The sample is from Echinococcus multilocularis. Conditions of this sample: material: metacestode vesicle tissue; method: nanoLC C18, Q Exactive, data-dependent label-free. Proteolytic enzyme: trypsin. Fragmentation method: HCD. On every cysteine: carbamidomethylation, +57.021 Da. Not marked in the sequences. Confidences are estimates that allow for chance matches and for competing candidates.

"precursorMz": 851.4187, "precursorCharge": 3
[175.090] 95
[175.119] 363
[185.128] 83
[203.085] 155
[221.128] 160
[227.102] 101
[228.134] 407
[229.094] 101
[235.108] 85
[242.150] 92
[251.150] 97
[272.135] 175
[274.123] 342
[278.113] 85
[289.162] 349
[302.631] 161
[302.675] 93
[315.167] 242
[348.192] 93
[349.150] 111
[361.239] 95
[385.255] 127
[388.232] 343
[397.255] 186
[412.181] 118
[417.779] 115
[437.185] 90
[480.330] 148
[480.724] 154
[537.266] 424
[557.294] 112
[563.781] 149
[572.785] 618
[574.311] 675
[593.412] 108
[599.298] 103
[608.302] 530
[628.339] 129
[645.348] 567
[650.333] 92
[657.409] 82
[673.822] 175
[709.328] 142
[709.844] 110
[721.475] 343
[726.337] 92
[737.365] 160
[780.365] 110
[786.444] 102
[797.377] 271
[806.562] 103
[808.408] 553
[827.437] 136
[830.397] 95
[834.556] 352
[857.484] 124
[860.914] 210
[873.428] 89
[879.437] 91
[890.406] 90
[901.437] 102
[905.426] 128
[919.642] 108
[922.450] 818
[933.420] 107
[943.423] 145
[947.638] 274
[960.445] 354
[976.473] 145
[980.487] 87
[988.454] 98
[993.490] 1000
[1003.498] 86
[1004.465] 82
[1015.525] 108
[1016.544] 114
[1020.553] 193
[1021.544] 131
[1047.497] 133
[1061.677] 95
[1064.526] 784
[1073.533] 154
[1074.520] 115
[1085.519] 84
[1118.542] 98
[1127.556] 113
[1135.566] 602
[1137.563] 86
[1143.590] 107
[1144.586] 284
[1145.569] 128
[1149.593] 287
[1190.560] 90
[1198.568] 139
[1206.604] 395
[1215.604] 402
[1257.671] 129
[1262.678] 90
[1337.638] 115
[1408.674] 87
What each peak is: 175.119 is y1 | 289.162 is y2 | 388.232 is y3 | 574.311 is y4 | 645.348 is y5 | 808.408 is y6 | 922.450 is y7 | 993.490 is y8 | 1064.526 is y9 | 1135.566 is y10 | 1206.604 is y11 | 1337.638 is y12 | 1408.674 is y13 | 228.134 is b2 | 315.167 is b3 | 726.337 is b7 | 797.377 is b8 | 960.445 is b9 | 1073.533 is b10 | 1215.604 is b12 | 272.135 is y2-NH3 | 905.426 is y7-NH3 | 976.473 is y8-NH3 | 1047.497 is y9-NH3 | 1118.542 is y10-NH3 | 943.423 is b9-NH3 | 1198.568 is b12-NH3 | 175.090 is internal-AM-CO | 185.128 is internal-LA | 203.085 is internal-AM | 227.102 is internal-PE | 235.108 is internal-AY | 278.113 is internal-NY | 348.192 is internal-AYL | 349.150 is internal-ANY | 412.181 is internal-PEGQ
Possible identities: {"INSPEGQAYLAAMAAAANYAWVNR": "99%"}
PTMs: none; Formula: C113H170N32O34S; Monoisotopic mass: 2551.2278 Da; From protein: RNA-splicing ligase RtcB homolog (EmuJ_001000200, A0A068YG30); Taxon: Echinococcus multilocularis; Precursor neutral mass: 2551.234 Da; Order not fixed by the main ion series: I1-N2, P4-Q7
Further peaks fit a co-eluting peptide: LCYVALDFEQEMATAASSSSLEK [z=3] - 274.123 is b2 | 437.185 is b3 | 650.333 is y6 | 737.365 is y7 | 879.437 is y9 | 980.487 is y10